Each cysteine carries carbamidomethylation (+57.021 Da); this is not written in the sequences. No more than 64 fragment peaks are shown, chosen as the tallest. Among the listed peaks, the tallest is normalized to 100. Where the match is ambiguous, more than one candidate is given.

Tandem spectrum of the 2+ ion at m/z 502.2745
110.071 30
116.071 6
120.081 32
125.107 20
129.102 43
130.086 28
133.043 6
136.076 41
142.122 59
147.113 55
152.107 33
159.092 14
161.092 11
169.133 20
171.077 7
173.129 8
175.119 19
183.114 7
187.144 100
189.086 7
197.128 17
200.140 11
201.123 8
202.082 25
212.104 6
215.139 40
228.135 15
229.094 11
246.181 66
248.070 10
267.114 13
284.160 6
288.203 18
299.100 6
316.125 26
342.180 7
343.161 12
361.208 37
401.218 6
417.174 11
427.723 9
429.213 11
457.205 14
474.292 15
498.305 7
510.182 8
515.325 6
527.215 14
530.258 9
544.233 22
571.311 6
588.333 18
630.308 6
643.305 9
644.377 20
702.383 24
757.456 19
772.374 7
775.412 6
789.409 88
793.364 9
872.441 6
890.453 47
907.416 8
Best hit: LTSNNIDVK (confidence 0.99)
Formula: C42H74N12O16; Precursor error: -0.1 ppm; Intensity explained: 59%; Cleavages seen: 8 of 8; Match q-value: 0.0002; Organism: Homo sapiens; Termini: one end was not made by the enzyme
Peak identities:
* 129.102 = y1-H2O
* 130.086 = y1-NH3
* 147.113 = y1
* 161.092 = internal TS-CO
* 171.077 = internal TS-H2O
* 187.144 = a2
* 189.086 = internal TS
* 197.128 = b2-H2O
* 200.140 = internal NI-CO
* 202.082 = internal SN
* 215.139 = b2
* 228.135 = internal NI
* 229.094 = internal NN
* 246.181 = y2
* 284.160 = b3-H2O
* 316.125 = internal SNN
* 342.180 = internal NNI
* 343.161 = internal NID
* 361.208 = y3
* 417.174 = internal TSNN
* 457.205 = internal NNID
* 474.292 = y4
* 530.258 = b5
* 571.311 = y5-NH3
* 588.333 = y5
* 702.383 = y6
* 789.409 = y7
* 872.441 = y8-H2O
* 890.453 = y8

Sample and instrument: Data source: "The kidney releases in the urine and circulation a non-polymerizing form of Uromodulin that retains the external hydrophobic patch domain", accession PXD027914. Sample source (organism): Homo sapiens. Sample details: material: urine; method: Orbitrap Exploris 480, FAIMS 3 compensation voltages, 180 min gradient. Digestion enzyme: trypsin. The fragments were produced by HCD.